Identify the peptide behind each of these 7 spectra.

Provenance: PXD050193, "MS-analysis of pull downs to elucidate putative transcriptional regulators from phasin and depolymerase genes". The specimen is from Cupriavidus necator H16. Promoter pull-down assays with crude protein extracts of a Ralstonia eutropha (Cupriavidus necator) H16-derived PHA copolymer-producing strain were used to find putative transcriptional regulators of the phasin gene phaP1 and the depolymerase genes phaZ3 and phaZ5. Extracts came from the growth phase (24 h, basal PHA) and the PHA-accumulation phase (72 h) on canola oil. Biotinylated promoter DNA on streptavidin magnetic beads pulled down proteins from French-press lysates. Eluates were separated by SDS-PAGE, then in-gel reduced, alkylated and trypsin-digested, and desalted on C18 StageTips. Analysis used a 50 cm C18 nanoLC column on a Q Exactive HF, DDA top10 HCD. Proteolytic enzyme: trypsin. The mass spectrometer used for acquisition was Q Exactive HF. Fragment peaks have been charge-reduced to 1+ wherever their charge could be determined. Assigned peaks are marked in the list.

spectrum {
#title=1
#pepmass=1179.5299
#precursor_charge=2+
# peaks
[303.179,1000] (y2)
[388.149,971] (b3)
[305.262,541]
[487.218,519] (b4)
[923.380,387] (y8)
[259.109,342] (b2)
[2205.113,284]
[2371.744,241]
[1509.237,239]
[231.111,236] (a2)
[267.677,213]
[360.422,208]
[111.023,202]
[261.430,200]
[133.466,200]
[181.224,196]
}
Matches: {"(pyro)-QFEVLSTNGDTFLGGEDFDQR": 0.90}
Mods: cyclisation to pyroglutamate on the N-terminus
Calculated monoisotopic mass: 2357.0448 Da
Explained intensity: 58%
Source protein: Chaperone protein DnaK (dnaK, Q0K757)

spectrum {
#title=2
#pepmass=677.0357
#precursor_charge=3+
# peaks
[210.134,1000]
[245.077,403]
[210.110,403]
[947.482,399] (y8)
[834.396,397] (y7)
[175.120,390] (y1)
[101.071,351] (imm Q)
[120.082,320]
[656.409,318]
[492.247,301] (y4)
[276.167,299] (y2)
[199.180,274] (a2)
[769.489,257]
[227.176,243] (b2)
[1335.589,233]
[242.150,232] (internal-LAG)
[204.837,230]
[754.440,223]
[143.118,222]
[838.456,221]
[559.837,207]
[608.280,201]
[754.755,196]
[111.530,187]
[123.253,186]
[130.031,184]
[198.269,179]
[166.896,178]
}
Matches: {"LLAGLSQASQILVQDSETR": 0.90}
Mods: none
Calculated monoisotopic mass: 2028.0851 Da
Explained intensity: 35%
Source protein: Arginine/lysine/ornithine decarboxylase (ldcC, Q0K7L5)

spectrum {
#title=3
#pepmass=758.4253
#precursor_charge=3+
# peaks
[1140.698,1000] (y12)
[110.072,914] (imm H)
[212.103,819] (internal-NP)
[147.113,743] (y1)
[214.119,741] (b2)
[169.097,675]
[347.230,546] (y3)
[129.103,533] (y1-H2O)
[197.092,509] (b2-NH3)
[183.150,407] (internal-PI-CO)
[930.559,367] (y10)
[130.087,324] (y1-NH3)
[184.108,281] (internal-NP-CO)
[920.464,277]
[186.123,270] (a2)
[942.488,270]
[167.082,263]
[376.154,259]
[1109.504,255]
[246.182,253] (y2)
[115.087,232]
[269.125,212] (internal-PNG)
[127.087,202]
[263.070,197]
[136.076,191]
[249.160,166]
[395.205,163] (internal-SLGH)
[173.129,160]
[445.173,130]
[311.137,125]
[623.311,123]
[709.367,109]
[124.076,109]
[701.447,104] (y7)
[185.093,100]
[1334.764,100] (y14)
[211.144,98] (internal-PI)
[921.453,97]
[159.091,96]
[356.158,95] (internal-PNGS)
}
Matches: {"VNPNGSGISLGHPIGATGALITVK": 0.90}
Mods: none
Calculated monoisotopic mass: 2272.2539 Da
Explained intensity: 68%
Source protein: Beta-ketothiolase BktB (bktB, Q0KBP1)

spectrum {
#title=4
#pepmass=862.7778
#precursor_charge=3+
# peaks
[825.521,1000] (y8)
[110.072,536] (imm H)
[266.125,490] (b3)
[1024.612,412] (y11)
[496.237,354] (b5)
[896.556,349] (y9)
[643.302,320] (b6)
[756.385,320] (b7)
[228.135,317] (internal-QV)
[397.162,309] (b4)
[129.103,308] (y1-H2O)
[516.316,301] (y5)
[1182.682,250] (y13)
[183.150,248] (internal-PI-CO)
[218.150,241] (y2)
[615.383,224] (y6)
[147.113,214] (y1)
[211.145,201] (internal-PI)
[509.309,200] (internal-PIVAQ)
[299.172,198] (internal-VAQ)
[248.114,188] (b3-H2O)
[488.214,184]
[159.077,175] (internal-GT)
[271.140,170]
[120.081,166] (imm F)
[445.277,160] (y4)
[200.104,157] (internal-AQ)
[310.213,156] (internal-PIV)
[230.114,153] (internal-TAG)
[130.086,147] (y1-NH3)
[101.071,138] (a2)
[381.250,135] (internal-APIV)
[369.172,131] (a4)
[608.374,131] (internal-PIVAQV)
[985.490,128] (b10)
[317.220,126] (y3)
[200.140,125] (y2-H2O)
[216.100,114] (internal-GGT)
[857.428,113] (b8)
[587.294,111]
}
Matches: {"GAHMVFITAGM(ox)GGGTGTGAAPIVAQVAK": 0.99}
Mods: oxidation on M11
Calculated monoisotopic mass: 2585.3094 Da
Explained intensity: 95%
Source protein: Cell division protein FtsZ (ftsZ, Q0K6M9)

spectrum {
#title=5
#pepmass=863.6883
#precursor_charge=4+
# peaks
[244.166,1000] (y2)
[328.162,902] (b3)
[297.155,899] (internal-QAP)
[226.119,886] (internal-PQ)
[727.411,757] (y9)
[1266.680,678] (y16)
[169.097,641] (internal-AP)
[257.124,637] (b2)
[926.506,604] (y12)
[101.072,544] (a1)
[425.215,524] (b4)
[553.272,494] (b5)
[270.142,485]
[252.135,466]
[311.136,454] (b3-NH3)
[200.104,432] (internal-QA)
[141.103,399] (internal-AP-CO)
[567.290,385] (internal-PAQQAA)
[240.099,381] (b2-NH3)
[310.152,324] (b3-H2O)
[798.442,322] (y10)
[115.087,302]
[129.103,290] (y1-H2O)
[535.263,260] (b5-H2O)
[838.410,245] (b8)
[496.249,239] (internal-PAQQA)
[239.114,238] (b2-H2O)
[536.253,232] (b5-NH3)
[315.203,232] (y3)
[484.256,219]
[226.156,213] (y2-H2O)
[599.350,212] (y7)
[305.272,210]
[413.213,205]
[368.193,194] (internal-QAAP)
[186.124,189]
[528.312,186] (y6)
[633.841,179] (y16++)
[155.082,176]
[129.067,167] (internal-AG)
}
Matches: {"QQAPQPTSPTQQAQQPAQQAAPATAGAAGAAAAAAPK": 0.90}
Mods: none
Calculated monoisotopic mass: 3450.7240 Da
Explained intensity: 86%
Source protein: Hypothetical membrane spanning protein (H16_A0446, Q0KEH5)

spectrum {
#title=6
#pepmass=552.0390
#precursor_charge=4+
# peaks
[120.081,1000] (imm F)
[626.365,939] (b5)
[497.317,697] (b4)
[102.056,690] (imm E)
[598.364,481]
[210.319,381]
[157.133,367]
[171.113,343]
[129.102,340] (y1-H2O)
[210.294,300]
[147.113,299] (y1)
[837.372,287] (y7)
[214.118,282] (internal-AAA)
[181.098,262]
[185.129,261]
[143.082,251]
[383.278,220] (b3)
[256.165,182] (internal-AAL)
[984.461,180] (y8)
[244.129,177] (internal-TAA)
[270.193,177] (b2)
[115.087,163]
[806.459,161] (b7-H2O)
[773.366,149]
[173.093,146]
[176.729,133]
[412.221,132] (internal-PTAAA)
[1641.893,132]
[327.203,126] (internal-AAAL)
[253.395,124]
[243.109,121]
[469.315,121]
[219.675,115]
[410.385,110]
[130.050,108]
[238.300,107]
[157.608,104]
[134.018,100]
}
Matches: {"RIINEPTAAALAFGM(ox)DKNEK": 0.90}
Mods: oxidation on M15
Calculated monoisotopic mass: 2204.1260 Da
Explained intensity: 57%
Source protein: Chaperone protein DnaK (dnaK, Q0K757)

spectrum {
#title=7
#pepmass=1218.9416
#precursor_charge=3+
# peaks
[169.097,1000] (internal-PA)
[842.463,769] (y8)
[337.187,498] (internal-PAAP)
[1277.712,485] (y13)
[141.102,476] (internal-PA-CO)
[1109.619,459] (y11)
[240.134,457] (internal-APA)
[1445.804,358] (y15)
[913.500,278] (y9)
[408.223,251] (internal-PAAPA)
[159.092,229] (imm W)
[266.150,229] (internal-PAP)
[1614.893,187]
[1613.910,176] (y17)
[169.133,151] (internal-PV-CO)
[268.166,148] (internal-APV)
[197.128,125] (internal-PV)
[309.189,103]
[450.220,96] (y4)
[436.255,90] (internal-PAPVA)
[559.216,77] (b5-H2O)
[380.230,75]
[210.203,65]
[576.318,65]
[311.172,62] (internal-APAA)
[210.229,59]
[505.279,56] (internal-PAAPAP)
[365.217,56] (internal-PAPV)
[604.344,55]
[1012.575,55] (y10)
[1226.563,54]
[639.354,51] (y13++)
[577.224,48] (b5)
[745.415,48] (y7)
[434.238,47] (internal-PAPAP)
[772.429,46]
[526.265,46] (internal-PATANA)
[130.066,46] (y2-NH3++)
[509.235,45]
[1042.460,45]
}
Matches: {"DSSWTPATANALC(cam)DGALAPAAPAPAPAPVAPPVVSSEK": 0.90}
Mods: carbamidomethylation on C13
Calculated monoisotopic mass: 3653.8036 Da
Explained intensity: 90%
Source protein: OmpA family protein (H16_A0788, Q0KDI6)